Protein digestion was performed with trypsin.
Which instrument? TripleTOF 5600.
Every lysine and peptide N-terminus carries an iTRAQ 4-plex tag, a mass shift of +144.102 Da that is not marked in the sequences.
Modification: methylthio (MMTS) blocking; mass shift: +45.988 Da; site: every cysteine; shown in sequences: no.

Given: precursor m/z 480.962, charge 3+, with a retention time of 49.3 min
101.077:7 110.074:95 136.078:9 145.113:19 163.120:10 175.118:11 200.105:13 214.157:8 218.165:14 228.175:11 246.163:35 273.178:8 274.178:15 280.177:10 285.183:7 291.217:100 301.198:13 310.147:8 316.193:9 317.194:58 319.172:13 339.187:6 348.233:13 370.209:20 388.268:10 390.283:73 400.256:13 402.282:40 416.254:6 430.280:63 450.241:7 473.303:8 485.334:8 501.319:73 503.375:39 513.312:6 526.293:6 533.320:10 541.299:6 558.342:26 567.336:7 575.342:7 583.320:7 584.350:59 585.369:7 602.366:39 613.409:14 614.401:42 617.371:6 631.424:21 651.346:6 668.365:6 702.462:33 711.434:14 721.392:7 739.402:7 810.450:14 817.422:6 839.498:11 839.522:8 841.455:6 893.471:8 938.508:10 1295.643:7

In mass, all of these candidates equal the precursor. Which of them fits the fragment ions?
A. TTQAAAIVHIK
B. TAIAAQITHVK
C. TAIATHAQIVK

Answer: C, TAIATHAQIVK. Compare the matched b and y ions: 1 for A, 5 for B and 13 for C.

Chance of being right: 0.99
Peak identities:
y1	291.217
y2	390.283
y3	503.375
y4	631.424
y5	702.462
y6	839.522
b2	317.194
b3	430.280
b4	501.319
b5	602.366
b6^2	370.209
b7	810.450
b8	938.508
y4-NH3	614.401
b5-H2O	584.350
b10-NH3^2	567.336
a1	218.165
a3	402.282
immonium H	110.074